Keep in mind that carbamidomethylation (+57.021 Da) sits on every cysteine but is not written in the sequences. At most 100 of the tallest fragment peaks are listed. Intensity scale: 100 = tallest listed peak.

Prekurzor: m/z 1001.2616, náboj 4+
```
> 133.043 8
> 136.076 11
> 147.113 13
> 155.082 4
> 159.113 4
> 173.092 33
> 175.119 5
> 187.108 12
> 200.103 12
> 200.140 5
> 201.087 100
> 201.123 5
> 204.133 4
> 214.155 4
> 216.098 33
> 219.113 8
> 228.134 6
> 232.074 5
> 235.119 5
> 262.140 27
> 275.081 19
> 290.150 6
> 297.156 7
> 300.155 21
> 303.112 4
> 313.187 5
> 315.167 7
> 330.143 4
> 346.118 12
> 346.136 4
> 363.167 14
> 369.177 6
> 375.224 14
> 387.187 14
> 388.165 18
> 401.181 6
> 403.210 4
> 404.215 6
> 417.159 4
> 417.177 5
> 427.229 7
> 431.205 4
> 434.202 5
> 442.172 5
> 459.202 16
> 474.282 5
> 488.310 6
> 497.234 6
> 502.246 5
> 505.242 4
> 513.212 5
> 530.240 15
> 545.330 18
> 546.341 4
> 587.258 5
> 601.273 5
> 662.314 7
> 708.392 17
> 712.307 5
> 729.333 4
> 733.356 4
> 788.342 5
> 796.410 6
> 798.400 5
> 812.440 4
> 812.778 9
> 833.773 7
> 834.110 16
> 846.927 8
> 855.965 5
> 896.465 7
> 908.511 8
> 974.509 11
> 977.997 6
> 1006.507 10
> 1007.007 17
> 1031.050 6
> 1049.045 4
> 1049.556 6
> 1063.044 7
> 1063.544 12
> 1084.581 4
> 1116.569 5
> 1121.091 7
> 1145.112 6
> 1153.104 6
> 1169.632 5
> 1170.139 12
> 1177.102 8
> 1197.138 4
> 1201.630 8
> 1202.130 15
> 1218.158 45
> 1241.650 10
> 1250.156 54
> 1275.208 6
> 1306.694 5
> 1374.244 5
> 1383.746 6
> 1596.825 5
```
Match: AEVSQFAACNLAQIPPHAVM(ox)VRPDTNIFTVYGLLDK
P(correct): 0.99
Modified residues: oxidation on M20
Chemical formula: C179H281N47O53S2
Calculated monoisotopic mass: 4001.0179 Da
Precursor error: -0.2 ppm
Intensity explained: 72%
Bond coverage: 18 of 35
Source protein: Melanotransferrin (MELTF, P08582)
Position in protein: 609-644
Organism: Homo sapiens
Residues the ladder does not order: A1-E2, Q5-F6, A8-Q13, A18-D24, T25-F28, T29-V30
Explained peaks: b2 201.087, y22(2+) 1250.156, y22-64(2+) 1218.158, a2 173.092, internal SQ 216.098, y2 262.140, b3 300.155, internal CN 275.081, internal CNL 388.165, y5 545.330, y6 708.392, internal ACNL 459.202, y22(3+) 13C 834.110, y21(2+) 13C 1202.130, y3 375.224, b4 387.187, internal SQF 363.167, y1 147.113, y21-64(2+) 13C 1170.139, internal VS 187.108, internal AQ 200.103, internal ACN 346.118, imm Y 136.076, y22-17(2+) 1241.650, internal FA 219.113, y21(2+) 1201.630, y8 908.511, imm C(cam) 133.043, internal VSQ 315.167, y22(3+) 833.773, internal VSQ-18 297.156, b6 662.314, internal NLAQ 427.229, internal NL 228.134, internal FAA 290.150, b5-18 497.234, y12 1383.746, y4 488.310, y20(2+) 1153.104, b4-18 369.177, internal SQFA 434.202, internal TV 201.123, y21-64(2+) 1169.632, y23(2+) 1306.694, internal AC 232.074, internal LAQ 313.187, internal NL-28 200.140, internal PH 235.119, internal AAC 303.112, b7 733.356, y19(2+) 1084.581, internal M(ox)VR 403.210, internal VS-28 159.113

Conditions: The sample originates from Homo sapiens. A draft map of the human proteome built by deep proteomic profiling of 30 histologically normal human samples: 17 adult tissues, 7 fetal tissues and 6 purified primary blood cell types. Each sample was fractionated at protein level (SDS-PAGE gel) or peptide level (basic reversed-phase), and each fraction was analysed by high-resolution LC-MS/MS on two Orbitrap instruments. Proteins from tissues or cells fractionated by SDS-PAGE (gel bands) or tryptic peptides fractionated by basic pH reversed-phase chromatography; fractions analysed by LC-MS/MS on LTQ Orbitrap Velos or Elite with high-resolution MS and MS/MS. Digestion was done with trypsin. Fragmentation technique: HCD.